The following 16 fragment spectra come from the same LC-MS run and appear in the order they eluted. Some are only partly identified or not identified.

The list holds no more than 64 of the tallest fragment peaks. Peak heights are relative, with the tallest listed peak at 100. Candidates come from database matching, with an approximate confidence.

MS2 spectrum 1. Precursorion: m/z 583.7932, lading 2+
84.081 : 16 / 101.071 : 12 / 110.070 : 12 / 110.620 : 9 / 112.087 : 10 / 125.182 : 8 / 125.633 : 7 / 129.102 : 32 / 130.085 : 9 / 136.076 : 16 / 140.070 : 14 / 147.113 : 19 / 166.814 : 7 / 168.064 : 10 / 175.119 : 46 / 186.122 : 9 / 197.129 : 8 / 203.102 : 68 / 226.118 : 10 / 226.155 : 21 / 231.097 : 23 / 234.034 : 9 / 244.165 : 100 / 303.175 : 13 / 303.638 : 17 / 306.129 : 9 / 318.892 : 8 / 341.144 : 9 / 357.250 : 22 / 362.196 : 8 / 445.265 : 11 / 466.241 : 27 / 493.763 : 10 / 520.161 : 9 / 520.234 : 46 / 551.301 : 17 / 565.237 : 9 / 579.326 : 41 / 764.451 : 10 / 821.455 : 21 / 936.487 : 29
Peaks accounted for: 203.102 a2, 175.119 y1, 579.326 y4, 936.487 y7, 466.241 y3, 231.097 b2, 821.455 y6, 136.076 imm Y, 303.175 y2, 101.071 imm Q, 112.087 imm R-NH3, 764.451 y5
Top candidate: TEDGK[Carbamidomethyl]IYQR
Probability correct: 75%
Alternative assignments: another sequence or form [25%]

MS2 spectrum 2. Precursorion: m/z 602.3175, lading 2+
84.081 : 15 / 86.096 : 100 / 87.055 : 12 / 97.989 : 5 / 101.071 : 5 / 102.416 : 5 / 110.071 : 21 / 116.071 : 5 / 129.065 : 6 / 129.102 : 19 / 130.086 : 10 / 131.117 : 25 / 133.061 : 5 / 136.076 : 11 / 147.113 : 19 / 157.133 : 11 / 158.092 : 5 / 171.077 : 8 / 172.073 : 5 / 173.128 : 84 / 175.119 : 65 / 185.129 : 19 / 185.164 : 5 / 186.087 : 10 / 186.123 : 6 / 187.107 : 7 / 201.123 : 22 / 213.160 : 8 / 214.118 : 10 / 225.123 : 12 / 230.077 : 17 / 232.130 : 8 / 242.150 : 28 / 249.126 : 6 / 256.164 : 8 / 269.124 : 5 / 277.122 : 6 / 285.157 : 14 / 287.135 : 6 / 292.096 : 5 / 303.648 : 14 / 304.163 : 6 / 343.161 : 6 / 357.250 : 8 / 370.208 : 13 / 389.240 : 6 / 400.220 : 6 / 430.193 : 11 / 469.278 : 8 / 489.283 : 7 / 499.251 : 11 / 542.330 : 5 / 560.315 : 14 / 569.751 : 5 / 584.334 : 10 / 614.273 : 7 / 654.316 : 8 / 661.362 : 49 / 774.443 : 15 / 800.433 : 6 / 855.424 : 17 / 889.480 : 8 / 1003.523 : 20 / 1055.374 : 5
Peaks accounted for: 86.096 imm L/I, 173.128 a2, 175.119 y1, 661.362 y5, 201.123 b2, 1003.523 y8, 230.077 int ND, 774.443 y6, 560.315 y4, 87.055 imm N, 430.193 b4, 889.480 y7, 489.283 y3, 304.163 y2, 287.135 y2-NH3, 343.161 int LND, 158.092 y1-NH3
Top candidate: SLNDITAK[Carbamidomethyl]ER
Probability correct: 75%
Alternative assignments: another sequence or form [25%]

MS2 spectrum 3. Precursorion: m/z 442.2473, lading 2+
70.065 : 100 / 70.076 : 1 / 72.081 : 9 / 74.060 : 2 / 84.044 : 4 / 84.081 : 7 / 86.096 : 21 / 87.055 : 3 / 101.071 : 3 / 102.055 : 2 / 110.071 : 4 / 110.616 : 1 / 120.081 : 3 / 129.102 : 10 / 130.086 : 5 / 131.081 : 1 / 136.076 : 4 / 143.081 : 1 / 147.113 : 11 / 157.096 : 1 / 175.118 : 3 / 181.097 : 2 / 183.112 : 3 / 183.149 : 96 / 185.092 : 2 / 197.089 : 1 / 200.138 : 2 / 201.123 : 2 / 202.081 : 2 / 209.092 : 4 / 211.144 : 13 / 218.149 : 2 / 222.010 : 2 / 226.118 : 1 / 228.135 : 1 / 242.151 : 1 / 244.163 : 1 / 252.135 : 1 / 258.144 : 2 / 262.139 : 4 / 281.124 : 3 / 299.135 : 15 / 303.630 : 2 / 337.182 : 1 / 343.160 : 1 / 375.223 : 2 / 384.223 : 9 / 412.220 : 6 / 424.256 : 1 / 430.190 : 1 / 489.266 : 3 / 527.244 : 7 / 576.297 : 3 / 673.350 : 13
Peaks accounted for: 70.065 imm P, 183.149 a2, 86.096 imm L/I, 299.135 int PSN, 211.144 b2, 673.350 y6, 147.113 y1, 129.102 y1-H2O, 84.081 imm K-NH3, 527.244 int PSNID, 412.220 int IPSN, 130.086 y1-NH3, 262.139 y2, 489.266 y4, 87.055 imm N, 281.124 int PSN-H2O, 576.297 y5, 185.092 int PS, 375.223 y3, 200.138 int NI-CO, 202.081 int SN, 430.190 int SNID, 343.160 int NID, 337.182 y6 2+, 228.135 int NI, 157.096 int PS-CO
Top candidate: PIPSNIDK
Probability correct: 99%
Precursor mass error: -1.2 ppm

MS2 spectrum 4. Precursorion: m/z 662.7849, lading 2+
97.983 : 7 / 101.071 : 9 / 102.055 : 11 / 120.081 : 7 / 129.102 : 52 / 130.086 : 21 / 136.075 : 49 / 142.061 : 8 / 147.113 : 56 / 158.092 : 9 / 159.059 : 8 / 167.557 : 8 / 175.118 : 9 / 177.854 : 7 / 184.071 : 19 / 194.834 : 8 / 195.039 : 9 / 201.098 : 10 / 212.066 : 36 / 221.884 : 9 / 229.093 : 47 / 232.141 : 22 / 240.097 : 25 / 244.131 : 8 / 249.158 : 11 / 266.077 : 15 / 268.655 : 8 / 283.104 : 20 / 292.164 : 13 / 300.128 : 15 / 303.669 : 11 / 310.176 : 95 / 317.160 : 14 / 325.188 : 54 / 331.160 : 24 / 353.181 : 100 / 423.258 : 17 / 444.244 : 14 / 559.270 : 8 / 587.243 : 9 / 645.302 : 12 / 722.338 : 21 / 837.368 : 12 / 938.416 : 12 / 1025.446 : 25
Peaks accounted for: 147.113 y1, 129.102 y1-H2O, 136.075 imm Y, 229.093 b2, 212.066 b2-NH3, 1025.446 y9, 331.160 y3, 722.338 y6, 130.086 y1-NH3, 283.104 b3-NH3, 300.128 b3, 444.244 y4, 938.416 y8, 837.368 y7, 201.098 a2, 244.131 y2, 559.270 y5
Top candidate: NNASTDYDLSD[Dehydrated]K
Probability correct: 85%
Alternative assignments: NNASTDYDLS[Dehydrated]DK [5%]
Same sequence; the site is what is uncertain.
Precursor mass error: -2.0 ppm

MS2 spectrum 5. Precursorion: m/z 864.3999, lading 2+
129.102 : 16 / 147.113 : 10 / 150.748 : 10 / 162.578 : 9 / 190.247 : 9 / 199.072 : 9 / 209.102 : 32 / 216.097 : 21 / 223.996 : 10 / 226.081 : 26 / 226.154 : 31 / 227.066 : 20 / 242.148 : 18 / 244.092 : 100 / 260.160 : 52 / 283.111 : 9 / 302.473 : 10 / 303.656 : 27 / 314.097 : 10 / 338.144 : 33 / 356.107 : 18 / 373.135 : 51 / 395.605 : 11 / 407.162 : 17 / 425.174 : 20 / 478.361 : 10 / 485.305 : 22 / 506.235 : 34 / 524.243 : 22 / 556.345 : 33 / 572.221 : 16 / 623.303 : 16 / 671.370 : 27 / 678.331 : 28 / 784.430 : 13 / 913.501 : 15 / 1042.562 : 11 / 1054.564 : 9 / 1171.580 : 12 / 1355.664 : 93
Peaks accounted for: 244.092 b2, 1355.664 y12, 260.160 y2, 373.135 b3, 556.345 y5, 226.154 int PK, 678.331 y12 2+, 671.370 y6, 226.081 b2-H2O, 485.305 y4, 216.097 a2, 227.066 b2-NH3, 242.148 y2-H2O, 356.107 b3-NH3, 572.221 int PSEEE, 129.102 y1-H2O, 913.501 y8, 1171.580 y10, 147.113 y1
Top candidate: NEEPSEEEIDAPKP[Oxidation]K
Probability correct: 75%
Alternative assignments: another sequence or form [25%]

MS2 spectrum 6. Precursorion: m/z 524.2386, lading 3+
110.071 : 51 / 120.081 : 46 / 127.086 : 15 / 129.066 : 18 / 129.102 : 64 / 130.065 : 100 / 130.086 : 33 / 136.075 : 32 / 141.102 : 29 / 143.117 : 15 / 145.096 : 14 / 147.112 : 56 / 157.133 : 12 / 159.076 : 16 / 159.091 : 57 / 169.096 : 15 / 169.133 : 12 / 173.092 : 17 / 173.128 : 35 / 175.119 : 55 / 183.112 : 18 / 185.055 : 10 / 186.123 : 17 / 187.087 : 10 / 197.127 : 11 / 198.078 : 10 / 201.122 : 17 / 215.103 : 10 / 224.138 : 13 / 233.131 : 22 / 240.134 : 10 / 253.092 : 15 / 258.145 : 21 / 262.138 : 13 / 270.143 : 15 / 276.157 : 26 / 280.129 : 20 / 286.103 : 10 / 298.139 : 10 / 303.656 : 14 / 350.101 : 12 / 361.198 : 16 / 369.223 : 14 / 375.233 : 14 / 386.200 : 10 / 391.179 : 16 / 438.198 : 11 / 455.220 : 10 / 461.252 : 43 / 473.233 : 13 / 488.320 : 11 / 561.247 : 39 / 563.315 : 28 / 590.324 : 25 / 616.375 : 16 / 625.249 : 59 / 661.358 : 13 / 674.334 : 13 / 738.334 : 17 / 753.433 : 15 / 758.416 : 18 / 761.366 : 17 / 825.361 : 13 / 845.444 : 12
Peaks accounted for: 129.102 y1-H2O, 625.249 y5, 159.091 imm W, 147.112 y1, 561.247 y5-CH4SO, 130.086 y1-NH3, 276.157 y2, 258.145 y2-H2O, 738.334 y6, 761.366 y7-CH4SO, 391.179 y3, 473.233 b4, 825.361 y7, 674.334 y6-CH4SO, 350.101 int SM[Oxidation]D, 455.220 b4-H2O, 386.200 b3, 298.139 b2-NH3, 187.087 y3-H2O 2+
Top candidate: EK[Carbamidomethyl]ASWSSLSM[Oxidation]DEK
Probability correct: 50%
Alternative assignments: [Carbamidomethyl]-EKASWSSLSM[Oxidation]DEK [25%]; another sequence or form [25%]
Same sequence; the site is what is uncertain.

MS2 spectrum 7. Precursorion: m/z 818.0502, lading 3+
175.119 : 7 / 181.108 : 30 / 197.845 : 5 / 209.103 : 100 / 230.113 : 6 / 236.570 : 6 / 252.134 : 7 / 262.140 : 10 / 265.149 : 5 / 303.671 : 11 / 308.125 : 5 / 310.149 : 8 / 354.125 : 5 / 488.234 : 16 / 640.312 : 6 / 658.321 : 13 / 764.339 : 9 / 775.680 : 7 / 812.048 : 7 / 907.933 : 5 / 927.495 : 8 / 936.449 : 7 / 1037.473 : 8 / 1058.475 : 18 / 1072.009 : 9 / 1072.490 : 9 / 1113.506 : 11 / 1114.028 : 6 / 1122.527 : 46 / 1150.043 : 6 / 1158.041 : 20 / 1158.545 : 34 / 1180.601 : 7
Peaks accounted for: nothing assigned
Top candidate: unassigned

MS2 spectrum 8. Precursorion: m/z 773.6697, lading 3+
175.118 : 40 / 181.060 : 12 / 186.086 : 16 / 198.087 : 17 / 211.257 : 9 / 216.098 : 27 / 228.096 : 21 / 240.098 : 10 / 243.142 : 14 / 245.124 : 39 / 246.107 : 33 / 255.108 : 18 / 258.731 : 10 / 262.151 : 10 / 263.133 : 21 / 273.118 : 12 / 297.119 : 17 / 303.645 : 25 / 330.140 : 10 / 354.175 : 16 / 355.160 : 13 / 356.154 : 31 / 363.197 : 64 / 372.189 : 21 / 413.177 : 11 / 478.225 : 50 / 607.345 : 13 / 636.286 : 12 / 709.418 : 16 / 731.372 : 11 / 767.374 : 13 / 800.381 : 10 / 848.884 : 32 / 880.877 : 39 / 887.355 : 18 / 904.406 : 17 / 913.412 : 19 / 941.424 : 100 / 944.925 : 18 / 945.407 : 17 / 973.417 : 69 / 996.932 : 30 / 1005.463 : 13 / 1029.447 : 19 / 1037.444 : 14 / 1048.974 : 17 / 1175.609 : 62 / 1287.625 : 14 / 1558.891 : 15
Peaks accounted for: 941.424 y16-CH4SO 2+, 973.417 y16 2+, 363.197 y3, 478.225 y4, 175.118 y1, 245.124 y2-NH3, 880.877 y14 2+, 246.107 b3, 848.884 y14-CH4SO 2+, 356.154 b4-H2O, 216.098 int SQ, 228.096 b3-H2O, 887.355 y7, 255.108 int GSQ-H2O, 198.087 int SQ-H2O, 186.086 int QG, 1037.444 y17 2+, 636.286 y10 2+, 273.118 int GSQ, 413.177 b5-H2O, 330.140 int GSQG, 262.151 y2
Top candidate: TGSQGQC[Carbamidomethyl]TQ[Deamidated]VRVEFM[Oxidation]DDTSR
Probability correct: 80%
Alternative assignments: TGSQGQ[Deamidated]C[Carbamidomethyl]TQVRVEFM[Oxidation]DDTSR [15%]
Same sequence; the site is what is uncertain.

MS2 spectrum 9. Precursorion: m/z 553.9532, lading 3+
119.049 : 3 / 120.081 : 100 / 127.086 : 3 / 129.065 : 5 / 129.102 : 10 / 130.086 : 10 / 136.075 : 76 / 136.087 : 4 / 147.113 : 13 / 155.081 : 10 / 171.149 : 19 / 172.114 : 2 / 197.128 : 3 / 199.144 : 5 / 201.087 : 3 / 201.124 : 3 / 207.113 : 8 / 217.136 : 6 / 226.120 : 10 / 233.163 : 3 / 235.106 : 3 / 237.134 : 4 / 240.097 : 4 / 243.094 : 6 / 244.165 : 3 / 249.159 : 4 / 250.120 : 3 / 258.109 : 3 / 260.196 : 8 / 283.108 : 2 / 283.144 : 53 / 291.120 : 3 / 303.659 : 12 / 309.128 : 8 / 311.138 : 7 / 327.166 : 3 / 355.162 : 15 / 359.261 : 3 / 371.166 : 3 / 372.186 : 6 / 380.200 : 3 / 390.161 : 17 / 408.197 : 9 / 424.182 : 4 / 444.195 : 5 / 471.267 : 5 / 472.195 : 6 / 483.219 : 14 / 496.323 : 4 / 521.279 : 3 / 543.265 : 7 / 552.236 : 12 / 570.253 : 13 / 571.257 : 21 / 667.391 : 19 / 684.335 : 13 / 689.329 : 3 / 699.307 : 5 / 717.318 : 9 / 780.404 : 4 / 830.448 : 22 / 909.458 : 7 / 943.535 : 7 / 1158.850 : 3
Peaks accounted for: 120.081 imm F, 136.075 imm Y, 830.448 y7, 667.391 y6, 355.162 b4, 483.219 b5, 570.253 b6, 147.113 y1, 552.236 b6-H2O, 226.120 b3, 130.086 y1-NH3, 155.081 b2, 129.102 y1-H2O, 717.318 b7, 408.197 int GNHV, 207.113 int SF-CO, 309.128 int GNH, 260.196 y2, 943.535 y8, 472.195 int YGNH, 699.307 b7-H2O, 129.065 int GA, 496.323 y4, 240.097 int EQ-H2O, 237.134 int HV, 258.109 int EQ, 201.087 int AE, 359.261 y3, 689.329 a7, 235.106 int SF, 127.086 a2, 327.166 a4
Top candidate: PGAEQSFLYGNHVLK
Probability correct: 99%
Precursor mass error: -2.3 ppm

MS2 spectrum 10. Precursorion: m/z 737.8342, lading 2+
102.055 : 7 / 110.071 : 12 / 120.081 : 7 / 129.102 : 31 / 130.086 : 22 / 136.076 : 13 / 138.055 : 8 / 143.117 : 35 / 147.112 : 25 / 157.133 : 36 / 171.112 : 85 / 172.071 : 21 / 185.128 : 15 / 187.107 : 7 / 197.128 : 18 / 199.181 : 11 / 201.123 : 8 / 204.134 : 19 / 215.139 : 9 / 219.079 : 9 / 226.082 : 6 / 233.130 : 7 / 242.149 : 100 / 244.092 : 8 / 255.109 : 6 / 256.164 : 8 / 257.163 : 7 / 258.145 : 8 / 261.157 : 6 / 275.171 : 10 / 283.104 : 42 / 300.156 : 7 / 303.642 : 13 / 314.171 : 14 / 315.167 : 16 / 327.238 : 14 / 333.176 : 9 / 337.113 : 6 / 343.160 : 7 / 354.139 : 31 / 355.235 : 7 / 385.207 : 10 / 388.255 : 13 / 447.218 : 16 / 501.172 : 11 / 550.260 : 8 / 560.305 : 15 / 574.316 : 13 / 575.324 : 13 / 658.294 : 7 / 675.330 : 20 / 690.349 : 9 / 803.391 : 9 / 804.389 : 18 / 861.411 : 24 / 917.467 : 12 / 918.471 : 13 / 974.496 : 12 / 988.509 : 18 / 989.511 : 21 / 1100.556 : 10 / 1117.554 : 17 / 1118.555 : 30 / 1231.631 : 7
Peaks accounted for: 283.104 b3, 129.102 y1-H2O, 354.139 b4, 147.112 y1, 861.411 y7, 130.086 y1-NH3, 675.330 y6, 204.134 y2, 447.218 y4, 315.167 y3-H2O, 560.305 y5, 974.496 y8, 501.172 b5, 333.176 y3, 550.260 b6-CH4SO, 187.107 y2-NH3, 343.160 int DLN, 102.055 imm E, 337.113 b4-NH3, 255.109 a3
Top candidate: D[Dehydrated]GQAM[Oxidation]LWDLNEGK
Probability correct: 85%
Alternative assignments: another sequence or form [15%]
Precursor mass error: -1.3 ppm

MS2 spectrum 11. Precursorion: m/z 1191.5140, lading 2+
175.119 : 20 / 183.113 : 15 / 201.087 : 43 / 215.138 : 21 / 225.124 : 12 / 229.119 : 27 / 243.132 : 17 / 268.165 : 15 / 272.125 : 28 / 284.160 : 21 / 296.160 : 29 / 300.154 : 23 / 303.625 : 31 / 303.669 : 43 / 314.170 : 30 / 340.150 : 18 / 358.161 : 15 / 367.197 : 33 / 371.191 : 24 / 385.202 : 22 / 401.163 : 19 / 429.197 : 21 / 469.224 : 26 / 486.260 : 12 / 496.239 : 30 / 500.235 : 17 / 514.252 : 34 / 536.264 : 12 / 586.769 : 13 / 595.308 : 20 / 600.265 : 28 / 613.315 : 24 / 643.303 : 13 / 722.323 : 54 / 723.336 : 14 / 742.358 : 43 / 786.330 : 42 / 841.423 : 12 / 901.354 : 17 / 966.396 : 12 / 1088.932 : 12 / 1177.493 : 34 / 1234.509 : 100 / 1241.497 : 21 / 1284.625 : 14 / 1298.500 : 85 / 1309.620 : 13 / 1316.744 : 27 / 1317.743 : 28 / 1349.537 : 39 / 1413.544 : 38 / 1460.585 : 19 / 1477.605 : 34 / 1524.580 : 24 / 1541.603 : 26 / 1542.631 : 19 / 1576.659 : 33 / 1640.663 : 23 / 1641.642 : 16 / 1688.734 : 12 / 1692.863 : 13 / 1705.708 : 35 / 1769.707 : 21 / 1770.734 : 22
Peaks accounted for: 1234.509 y11-CH4SO, 1298.500 y11, 742.358 b7, 201.087 int AE, 786.330 y6, 1349.537 y12-CH4SO, 1413.544 y12, 1705.708 y15-CH4SO, 514.252 b5, 1477.605 y13-CH4SO, 1177.493 y10-CH4SO, 1576.659 y14-CH4SO, 367.197 b4-H2O, 496.239 b5-H2O, 314.170 b3, 296.160 b3-H2O, 600.265 y4, 272.125 int AAE, 229.119 int EV, 1541.603 y13, 469.224 y3, 1524.580 y13-NH3, 613.315 b6, 371.191 int AAEV, 1640.663 y14, 300.154 int AEV, 385.202 b4, 1769.707 y15, 1241.497 y10, 429.197 int AEVE, 215.138 a2, 595.308 b6-H2O, 175.119 y1, 340.150 int EVE-H2O, 901.354 y7, 243.132 b2, 358.161 int EVE, 536.264 y4-CH4SO, 225.124 b2-H2O, 966.396 y8-CH4SO, 841.423 b8
Top candidate: ELAAEVEVQDGPNEDGEMFM[Oxidation]R
Probability correct: 95%
Precursor mass error: -0.7 ppm

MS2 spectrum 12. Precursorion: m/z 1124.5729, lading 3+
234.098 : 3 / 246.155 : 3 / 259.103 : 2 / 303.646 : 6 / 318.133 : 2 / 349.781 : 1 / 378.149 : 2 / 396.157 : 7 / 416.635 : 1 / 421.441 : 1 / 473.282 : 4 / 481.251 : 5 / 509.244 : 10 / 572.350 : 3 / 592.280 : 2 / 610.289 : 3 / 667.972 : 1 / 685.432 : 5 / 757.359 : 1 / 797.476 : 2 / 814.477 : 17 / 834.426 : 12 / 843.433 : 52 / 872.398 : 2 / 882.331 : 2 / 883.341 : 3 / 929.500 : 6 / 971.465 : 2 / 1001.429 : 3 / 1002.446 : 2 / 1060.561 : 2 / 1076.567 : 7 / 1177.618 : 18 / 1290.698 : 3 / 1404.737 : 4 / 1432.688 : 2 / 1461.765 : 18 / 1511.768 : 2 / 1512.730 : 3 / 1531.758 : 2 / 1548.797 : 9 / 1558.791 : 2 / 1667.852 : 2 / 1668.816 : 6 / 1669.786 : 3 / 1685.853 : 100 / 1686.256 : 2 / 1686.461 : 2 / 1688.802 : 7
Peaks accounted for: nothing assigned
Top candidate: unidentified

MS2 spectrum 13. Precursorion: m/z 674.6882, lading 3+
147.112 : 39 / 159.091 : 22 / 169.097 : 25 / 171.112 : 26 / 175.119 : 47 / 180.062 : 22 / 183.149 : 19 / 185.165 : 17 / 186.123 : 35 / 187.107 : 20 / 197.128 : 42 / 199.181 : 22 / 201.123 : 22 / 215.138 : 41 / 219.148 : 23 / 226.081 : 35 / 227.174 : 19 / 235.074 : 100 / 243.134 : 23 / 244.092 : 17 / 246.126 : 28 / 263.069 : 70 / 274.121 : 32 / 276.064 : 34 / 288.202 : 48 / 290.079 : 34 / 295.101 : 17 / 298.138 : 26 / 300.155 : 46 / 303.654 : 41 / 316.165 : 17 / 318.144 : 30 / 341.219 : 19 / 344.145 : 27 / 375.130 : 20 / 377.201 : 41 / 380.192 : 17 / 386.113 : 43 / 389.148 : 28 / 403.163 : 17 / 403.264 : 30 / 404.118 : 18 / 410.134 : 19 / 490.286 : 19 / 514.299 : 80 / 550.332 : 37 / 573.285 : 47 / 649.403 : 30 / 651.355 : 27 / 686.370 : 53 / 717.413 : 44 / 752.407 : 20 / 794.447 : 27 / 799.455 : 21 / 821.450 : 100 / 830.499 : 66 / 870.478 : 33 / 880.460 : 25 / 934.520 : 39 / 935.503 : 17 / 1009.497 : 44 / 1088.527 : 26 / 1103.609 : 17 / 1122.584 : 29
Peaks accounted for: 821.450 y7, 686.370 b6, 573.285 b5, 300.155 int EIG, 934.520 y8, 147.112 y1, 550.332 y4, 403.264 y3, 649.403 y5, 344.145 int DDI, 1088.527 b9, 201.123 y2-NH3, 799.455 b7, 403.163 int IC[Carbamidomethyl]E
Top candidate: TKDDIIIC[Carbamidomethyl]EIGDVFK[Carbamidomethyl]AK
Probability correct: 60%
Alternative assignments: TKDDIIIC[Carbamidomethyl]EIGDVFKAK[Carbamidomethyl] [15%]; another sequence or form [25%]
Same sequence; the site is what is uncertain.

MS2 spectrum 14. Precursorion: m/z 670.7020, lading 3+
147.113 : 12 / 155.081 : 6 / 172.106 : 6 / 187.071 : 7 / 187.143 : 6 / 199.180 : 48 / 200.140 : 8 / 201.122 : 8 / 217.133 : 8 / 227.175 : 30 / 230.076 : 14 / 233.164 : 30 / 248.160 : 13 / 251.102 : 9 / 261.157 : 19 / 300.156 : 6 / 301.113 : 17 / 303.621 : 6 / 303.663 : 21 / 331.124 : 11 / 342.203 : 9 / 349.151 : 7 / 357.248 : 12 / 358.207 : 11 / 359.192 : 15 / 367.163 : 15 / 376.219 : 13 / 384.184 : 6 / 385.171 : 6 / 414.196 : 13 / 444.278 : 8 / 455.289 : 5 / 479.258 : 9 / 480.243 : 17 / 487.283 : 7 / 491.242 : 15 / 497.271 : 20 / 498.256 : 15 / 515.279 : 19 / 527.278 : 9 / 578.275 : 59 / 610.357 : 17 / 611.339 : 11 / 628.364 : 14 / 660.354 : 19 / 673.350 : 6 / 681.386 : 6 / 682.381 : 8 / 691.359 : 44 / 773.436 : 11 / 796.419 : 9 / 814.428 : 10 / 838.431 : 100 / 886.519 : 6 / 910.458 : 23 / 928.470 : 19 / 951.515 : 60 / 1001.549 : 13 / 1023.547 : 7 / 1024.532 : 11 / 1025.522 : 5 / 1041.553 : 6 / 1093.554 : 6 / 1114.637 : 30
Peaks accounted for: 838.431 y6, 691.359 y11 2+, 497.271 b5-H2O, 515.279 b5, 610.357 b6-H2O, 498.256 b5-NH3, 628.364 b6, 147.113 y1, 611.339 b6-NH3, 201.122 b2, 487.283 a5
Top candidate: LSSLNISLLTEMNWFLK isolated at M+1
Probability correct: 30%
Alternative assignments: another sequence or form [70%]

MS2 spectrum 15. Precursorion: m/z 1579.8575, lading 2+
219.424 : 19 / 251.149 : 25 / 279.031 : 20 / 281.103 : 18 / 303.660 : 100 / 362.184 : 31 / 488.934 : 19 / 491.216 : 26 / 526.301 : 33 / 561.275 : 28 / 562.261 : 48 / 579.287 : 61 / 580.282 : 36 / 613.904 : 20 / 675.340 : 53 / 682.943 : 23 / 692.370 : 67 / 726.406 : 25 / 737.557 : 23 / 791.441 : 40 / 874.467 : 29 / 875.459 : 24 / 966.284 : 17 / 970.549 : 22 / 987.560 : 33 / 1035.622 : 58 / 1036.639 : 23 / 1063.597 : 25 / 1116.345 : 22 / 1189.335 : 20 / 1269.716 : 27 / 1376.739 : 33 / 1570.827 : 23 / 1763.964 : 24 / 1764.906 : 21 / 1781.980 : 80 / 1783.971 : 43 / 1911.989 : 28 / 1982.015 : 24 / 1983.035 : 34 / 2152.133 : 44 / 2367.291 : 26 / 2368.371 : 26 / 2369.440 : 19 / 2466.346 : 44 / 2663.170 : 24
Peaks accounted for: 1781.980 y16, 692.370 b6, 579.287 b5, 1035.622 y9, 675.340 b6-NH3, 562.261 b5-NH3, 2152.133 y20, 791.441 b7, 987.560 b9-H2O, 526.301 y4, 362.184 b3-NH3, 874.467 b8-H2O, 561.275 b5-H2O, 1269.716 y11, 491.216 b4-NH3, 251.149 int LH, 726.406 y6, 1763.964 y16-H2O, 875.459 b8-NH3
Top candidate: QLHEAIVTLGLAEPSTNISFPLVTVHLEK isolated at M+2
Probability correct: 55%
Alternative assignments: QLHEAIVTLGLAEPSTN[Deamidated]ISFPLVTVHLEK isolated at M+1 [35%]
A deamidated peptide is hard to tell from a heavier isotope of the unmodified one.

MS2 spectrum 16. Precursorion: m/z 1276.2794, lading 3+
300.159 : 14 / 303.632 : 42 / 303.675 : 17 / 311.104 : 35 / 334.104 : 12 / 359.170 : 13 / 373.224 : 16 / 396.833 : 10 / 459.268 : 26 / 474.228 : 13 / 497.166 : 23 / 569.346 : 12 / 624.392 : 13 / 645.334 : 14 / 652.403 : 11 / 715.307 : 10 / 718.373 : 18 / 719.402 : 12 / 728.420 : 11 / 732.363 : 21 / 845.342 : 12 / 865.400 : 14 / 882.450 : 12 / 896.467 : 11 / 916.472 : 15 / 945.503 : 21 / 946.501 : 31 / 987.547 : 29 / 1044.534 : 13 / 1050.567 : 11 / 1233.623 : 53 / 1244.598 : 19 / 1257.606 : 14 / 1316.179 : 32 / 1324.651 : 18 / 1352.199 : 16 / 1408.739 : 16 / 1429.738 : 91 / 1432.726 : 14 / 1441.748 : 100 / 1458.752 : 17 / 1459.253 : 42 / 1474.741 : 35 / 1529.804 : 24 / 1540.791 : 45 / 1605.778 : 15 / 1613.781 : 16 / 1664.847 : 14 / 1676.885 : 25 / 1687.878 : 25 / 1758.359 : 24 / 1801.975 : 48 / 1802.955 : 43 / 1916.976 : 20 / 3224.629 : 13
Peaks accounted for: 1429.738 y12, 1233.623 y10, 1801.975 y15, 1540.791 y27 2+, 1459.253 y26 2+, 311.104 b2, 1316.179 y23 2+, 1687.878 y14-NH3, 497.166 b4, 732.363 y6, 1916.976 y16, 373.224 int PFK, 1408.739 y25 2+, 1605.778 y28-NH3 2+, 645.334 y5, 1664.847 y29 2+, 334.104 int M[Oxidation]AD
Top candidate: YM[Oxidation]ADTFYTNAGC[Carbamidomethyl]TLVALN[Deamidated]PFKPVPQLYSPELMR isolated at M+2
Probability correct: 85%
Alternative assignments: YM[Oxidation]ADTFYTN[Deamidated]AGC[Carbamidomethyl]TLVALNPFKPVPQLYSPELMR isolated at M+2 [5%]

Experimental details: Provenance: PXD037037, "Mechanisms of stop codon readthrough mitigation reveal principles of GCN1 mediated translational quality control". Organisms in this study: Caenorhabditis elegans and Homo sapiens. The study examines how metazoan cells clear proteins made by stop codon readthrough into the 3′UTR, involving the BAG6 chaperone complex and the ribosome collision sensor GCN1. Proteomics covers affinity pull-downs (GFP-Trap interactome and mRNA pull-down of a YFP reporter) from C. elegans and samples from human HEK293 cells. Cleavage enzyme: trypsin. Spectra were acquired by HCD fragmentation; the instrument was Q Exactive HF.